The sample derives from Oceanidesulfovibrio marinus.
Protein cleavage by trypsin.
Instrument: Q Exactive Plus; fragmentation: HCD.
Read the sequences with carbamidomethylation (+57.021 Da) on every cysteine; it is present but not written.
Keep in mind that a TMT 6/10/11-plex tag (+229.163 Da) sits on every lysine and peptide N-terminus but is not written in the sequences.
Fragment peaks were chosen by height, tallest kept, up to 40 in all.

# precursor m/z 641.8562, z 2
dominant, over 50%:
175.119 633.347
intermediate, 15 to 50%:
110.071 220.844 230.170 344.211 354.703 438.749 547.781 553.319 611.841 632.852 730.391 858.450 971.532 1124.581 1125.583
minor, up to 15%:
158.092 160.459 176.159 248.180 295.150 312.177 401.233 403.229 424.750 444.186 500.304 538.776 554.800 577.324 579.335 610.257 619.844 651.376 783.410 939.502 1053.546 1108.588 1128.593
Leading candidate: NGVTEQLHR
How sure: high
Other possibilities: n/a
PTMs: only the fixed ones | Molecular formula: C51[13C]4H92N17[15N]O17 | Mass error: -1.1 ppm | Matched intensity: 59% | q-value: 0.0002 | Neutral mass: 1281.698 Da | Residues whose order the peaks leave open: T4-E5
Fragment matches: 175.12 y1, 633.35 p-NH3^2, 230.17 intact tag, 110.07 imm H, 971.53 b7, 632.85 p-H2O^2, 553.32 y4, 858.45 b6, 344.21 b1, 730.39 b5, 500.30 b3, 1108.59 b8, 939.50 y8, 295.15 y2-NH3, 783.41 y6, 554.80 b8^2, 312.18 y2, 158.09 y1-NH3, 401.23 b2